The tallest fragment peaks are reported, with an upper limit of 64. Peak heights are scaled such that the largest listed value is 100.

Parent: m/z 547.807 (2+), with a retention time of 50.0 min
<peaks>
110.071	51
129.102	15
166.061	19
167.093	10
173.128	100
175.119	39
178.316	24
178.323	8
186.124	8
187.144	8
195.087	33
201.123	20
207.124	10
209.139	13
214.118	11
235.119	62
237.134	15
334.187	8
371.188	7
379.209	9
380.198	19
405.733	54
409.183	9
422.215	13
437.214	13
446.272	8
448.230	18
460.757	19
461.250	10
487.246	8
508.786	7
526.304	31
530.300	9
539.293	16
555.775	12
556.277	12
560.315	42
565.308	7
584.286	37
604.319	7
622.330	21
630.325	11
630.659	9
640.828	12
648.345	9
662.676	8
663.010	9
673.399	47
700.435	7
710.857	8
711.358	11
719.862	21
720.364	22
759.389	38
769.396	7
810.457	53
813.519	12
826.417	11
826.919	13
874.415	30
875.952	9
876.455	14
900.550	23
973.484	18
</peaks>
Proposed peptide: (carb)-LQHINGTIR
Probability: 0.75
Runners-up: another sequence or form (confidence 0.25)
Assignments: y7++ 405.733; y7 810.457; imm. H 110.071; y6 673.399; y5 560.315; y1 175.119; p-NH3++ 539.293; a1 129.102; b3 422.215; y8-NH3++ 461.250; QHI internal 379.209; y4 446.272

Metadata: Sample conditions: organism: Homo sapiens; method: Orbitrap Fusion Lumos, trypsin digest, EThcD. Digested with trypsin. Fragmentation type: HCD.